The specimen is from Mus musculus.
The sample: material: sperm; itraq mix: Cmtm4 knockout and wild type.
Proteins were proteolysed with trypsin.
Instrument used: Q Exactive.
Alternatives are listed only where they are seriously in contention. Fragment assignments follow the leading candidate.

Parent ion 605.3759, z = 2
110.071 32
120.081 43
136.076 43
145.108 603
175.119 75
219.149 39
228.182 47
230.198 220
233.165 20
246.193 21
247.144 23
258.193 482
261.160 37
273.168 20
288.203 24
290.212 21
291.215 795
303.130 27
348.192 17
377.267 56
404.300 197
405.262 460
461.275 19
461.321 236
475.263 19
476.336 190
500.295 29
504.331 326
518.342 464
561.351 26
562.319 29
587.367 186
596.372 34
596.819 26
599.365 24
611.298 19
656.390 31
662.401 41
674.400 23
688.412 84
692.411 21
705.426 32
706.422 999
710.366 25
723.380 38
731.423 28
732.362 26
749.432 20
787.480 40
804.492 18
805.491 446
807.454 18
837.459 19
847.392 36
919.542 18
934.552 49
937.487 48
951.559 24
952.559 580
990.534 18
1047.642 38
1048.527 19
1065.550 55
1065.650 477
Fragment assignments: 291.215 -> y(1) +K(+144.10); 404.300 -> y(2) +L; 461.321 -> y(3) +G; 518.342 -> y(4) +G; 706.422 -> y(6) +TS; 805.491 -> y(7) +V; 952.559 -> y(8) +F; 258.193 -> b(1) +(+144.10)-L; 405.262 -> b(2) +F; 504.331 -> b(3) +V; 692.411 -> b(5) +TS; 749.432 -> b(6) +G; 919.542 -> b(8) +GL; 688.412 -> y(6)-H2O; 787.480 -> y(7)-H2O; 934.552 -> y(8)-H2O; 587.367 -> b(4)-H2O; 674.400 -> b(5)-H2O; 731.423 -> b(6)-H2O; 230.198 -> a(1); 377.267 -> a(2); 476.336 -> a(3); 596.372 -> prec-H2O(2+); 219.149 -> internal FV-CO; 247.144 -> internal FV; 303.130 -> internal TSGG; 348.192 -> internal FVT; 120.081 -> imm(F); 145.108 -> intact tag
Assignment: (+144.10)-LFVTSGGLK(+144.10)
Estimated confidence: 0.99
Alternatives: n/a
PTMs: an iTRAQ 4-plex tag on the N-terminus and an iTRAQ 4-plex tag on K9 | Chemical formula: C51[13C]6H96N12[15N]2O14 | Calculated monoisotopic mass: 1208.7372 Da | Protein match: Sperm-associated antigen 6 (Spag6, Q9JLI7) | Residues whose order the peaks leave open: T4-S5